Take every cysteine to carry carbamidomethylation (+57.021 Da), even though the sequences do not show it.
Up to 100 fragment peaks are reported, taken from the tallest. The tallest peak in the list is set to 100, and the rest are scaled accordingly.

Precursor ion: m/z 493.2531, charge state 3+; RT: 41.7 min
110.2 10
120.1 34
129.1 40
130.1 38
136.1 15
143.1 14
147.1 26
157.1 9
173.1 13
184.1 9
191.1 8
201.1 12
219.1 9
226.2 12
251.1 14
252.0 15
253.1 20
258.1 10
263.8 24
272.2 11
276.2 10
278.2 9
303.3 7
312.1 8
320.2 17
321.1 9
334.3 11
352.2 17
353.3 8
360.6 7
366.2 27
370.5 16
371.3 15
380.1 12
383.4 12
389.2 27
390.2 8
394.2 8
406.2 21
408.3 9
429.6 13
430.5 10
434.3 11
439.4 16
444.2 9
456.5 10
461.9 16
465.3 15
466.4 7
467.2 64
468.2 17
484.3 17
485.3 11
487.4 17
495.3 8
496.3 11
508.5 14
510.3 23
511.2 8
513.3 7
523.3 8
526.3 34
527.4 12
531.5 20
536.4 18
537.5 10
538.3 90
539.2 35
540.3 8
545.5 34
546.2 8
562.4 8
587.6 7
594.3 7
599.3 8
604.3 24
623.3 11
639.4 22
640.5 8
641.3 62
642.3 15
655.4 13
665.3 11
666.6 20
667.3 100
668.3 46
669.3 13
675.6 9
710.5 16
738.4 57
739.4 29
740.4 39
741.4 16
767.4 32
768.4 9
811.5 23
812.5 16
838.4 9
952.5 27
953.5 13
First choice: RYFAEAVDHLEK
Assignment confidence: 99%
PTMs: none | Calculated monoisotopic mass: 1476.7361 Da | Mass error: +0.9 ppm | Matched intensity: 53% | Bond coverage: 10 of 11 | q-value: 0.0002 | Residues the ladder does not order: R1-Y2
Peak assignments:
147.1,y1
276.2,y2
389.2,y3
526.3,y4
641.3,y5
740.4,y6
811.5,y7
406.2,y7^2
320.2,b2
467.2,b3
538.3,b4
667.3,b5
334.3,b5^2
738.4,b6
952.5,b8
545.5,b9^2
666.6,b11^2
510.3,a4
129.1,a1 or y1-H2O
110.2,Imm-H
120.1,Imm-F
136.1,Imm-Y
390.2,y3 M+1
468.2,b3 M+1
527.4,y4 M+1
539.2,b4 M+1
642.3,y5 M+1
668.3,b5 M+1
739.4,b6 M+1
741.4,y6 M+1
953.5,b8 M+1

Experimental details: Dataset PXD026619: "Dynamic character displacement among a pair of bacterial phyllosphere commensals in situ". Species in the dataset: Rhizobium sp. Leaf68 and Sphingomonas sp. Leaf257. Digest: trypsin. Spectra from Orbitrap Fusion, fragmentation method HCD. Fragment masses are of low resolution, good to about 0.5 m/z.